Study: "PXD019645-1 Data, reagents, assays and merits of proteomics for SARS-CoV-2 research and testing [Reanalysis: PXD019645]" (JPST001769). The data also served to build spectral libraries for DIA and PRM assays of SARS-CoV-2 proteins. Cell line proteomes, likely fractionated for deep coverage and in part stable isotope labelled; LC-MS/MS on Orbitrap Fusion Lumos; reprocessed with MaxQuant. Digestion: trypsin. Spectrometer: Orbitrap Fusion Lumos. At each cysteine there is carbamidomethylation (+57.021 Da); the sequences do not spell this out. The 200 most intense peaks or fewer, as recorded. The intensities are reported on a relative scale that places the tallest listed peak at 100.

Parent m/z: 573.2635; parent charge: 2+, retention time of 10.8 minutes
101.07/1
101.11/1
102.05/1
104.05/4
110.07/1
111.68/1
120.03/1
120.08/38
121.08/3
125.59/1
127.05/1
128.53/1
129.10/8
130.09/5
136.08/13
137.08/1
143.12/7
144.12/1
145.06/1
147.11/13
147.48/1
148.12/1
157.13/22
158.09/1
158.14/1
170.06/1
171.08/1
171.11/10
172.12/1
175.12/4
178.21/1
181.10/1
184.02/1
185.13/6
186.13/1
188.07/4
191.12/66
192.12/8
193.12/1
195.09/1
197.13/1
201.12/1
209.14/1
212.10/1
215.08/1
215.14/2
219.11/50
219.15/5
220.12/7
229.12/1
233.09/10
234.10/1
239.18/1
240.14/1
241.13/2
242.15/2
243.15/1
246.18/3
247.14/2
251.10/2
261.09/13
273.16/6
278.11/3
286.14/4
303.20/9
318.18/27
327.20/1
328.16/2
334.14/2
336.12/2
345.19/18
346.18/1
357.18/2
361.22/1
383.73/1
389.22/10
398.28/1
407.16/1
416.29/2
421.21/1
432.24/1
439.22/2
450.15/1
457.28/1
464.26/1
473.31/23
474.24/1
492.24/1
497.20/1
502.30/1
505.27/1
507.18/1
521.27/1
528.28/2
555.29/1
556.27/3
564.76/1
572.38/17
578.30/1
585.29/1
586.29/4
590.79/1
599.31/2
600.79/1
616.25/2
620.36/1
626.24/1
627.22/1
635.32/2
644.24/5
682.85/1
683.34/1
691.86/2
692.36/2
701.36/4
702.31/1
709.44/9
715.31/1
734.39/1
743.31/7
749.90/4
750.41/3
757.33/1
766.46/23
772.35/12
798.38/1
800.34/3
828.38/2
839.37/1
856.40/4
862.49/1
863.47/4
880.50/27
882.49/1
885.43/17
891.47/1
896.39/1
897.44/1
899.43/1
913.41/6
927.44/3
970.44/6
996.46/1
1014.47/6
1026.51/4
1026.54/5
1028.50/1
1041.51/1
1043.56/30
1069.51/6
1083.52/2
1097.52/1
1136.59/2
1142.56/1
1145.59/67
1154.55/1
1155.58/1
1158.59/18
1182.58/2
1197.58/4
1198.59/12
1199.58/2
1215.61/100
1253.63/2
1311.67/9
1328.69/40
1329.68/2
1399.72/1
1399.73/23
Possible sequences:
1. MEIADFYEK | 0.99
Calculated monoisotopic mass: 1144.5111 Da; Precursor error: +1.2 ppm; Explained intensity: 15%; Backbone bonds with an ion: 6 of 8; Measured neutral mass: 1144.512 Da; Order not shown by the fragments: A4-D5, Y7-E8
Explained peaks: 120.08 immonium F | 885.43 y7 | 136.08 immonium Y | 147.11 y1 | 261.09 b2 | 772.35 y6 | 233.09 a2 | 129.10 y1-H2O | 1014.47 y8 | 130.09 y1-NH3 | 104.05 immonium M | 586.29 y4 | 121.08 immonium F M+1 | 439.22 y3 | 346.18 a3 | 137.08 immonium Y M+1 | 421.21 y3-H2O | 996.46 y8-H2O | 234.10 a2 M+1 | 102.05 immonium E | 101.11 immonium K